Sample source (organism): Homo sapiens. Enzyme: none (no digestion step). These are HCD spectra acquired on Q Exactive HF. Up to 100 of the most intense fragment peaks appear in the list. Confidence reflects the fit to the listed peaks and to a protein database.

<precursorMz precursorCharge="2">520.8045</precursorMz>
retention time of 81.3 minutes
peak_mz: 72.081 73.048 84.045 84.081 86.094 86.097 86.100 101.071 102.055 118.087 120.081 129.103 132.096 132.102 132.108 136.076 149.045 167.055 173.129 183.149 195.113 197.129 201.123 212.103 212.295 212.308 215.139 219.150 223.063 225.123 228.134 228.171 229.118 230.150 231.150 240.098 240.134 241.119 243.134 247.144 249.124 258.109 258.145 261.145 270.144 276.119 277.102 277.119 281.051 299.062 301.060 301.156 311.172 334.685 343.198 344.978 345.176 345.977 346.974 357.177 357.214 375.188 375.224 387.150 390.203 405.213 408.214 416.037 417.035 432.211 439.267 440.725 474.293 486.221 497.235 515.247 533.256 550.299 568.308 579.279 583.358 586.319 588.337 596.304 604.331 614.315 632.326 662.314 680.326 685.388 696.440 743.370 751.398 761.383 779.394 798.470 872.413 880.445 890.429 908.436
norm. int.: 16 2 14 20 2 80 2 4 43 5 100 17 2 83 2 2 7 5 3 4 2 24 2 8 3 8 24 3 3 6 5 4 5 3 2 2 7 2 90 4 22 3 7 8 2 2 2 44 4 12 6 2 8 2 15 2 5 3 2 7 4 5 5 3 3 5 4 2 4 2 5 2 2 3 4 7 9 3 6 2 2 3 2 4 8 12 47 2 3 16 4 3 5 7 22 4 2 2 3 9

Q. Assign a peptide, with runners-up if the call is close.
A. ELLPNVKEV
Conf.: 0.99
Other possibilities: nothing close

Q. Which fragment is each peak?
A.
72.081: Imm-V
84.045: Imm-E-H2O
84.081: Imm-K-NH3
86.097: Imm-L/I
102.055: a1
118.087: y1
215.139: a2
225.123: b2-H2O
229.118: y2-H2O
243.134: b2
311.172: int. PNV
334.685: y6-NH3++
343.198: y6++
357.214: y3-H2O
375.224: y3
439.267: int. PNVK
474.293: y4
568.308: int. PNVKE
588.337: y5
685.388: y6
798.470: y7

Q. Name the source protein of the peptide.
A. Centromere-associated protein E (CENPE, Q02224), residues 1290 to 1298.